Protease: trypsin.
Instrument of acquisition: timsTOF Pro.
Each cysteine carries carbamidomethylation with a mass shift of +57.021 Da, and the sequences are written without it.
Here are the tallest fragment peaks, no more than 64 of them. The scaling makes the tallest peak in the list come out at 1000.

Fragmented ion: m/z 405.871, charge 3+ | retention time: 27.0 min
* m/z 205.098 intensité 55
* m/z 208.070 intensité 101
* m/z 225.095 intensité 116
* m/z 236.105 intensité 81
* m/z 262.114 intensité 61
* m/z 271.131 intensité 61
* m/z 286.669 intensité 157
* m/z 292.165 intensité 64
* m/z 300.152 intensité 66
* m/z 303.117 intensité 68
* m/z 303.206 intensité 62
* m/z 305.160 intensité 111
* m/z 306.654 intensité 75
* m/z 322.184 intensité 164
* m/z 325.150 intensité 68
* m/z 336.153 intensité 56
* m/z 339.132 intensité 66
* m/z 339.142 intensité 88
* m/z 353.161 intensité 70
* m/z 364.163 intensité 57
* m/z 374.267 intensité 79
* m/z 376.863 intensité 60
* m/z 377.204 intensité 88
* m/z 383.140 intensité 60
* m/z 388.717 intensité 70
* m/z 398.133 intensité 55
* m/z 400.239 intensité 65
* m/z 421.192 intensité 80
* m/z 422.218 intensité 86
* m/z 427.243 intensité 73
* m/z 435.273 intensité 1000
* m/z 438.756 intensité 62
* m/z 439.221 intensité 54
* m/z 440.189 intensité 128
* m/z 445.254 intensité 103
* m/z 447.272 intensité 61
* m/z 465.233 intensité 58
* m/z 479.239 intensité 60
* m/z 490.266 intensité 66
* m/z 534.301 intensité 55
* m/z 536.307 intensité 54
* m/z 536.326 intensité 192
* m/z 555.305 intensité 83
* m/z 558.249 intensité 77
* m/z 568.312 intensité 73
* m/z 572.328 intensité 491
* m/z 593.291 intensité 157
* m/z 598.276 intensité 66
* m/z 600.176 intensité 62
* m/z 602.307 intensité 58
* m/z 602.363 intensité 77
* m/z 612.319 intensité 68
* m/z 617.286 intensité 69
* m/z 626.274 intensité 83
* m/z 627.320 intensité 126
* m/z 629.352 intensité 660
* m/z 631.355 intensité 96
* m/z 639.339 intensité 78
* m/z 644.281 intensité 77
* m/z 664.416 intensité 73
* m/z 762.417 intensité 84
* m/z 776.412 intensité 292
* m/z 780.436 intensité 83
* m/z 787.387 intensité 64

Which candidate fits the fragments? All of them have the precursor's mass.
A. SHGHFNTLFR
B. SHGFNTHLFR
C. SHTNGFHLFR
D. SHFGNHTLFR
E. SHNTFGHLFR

The answer is SHNTFGHLFR, option E. The b and y ions that match come to 4 for A, 6 for B, 9 for C, 4 for D and 11 for E.

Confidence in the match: 99%
What each peak is: 435.273 is y3+, 629.352 is y5+, 572.328 is y4+, 776.412 is y6+, 322.184 is y2+, 286.669 is y4++, 440.189 is b4+, 225.095 is b2+, 305.160 is y2-NH3+, 339.142 is b3+, 555.305 is y4-NH3+, 626.274 is b6-H2O+, 644.281 is b6+, 388.717 is y6++, 612.319 is y5-NH3+, 376.863 is y9+++, 205.098 is int FG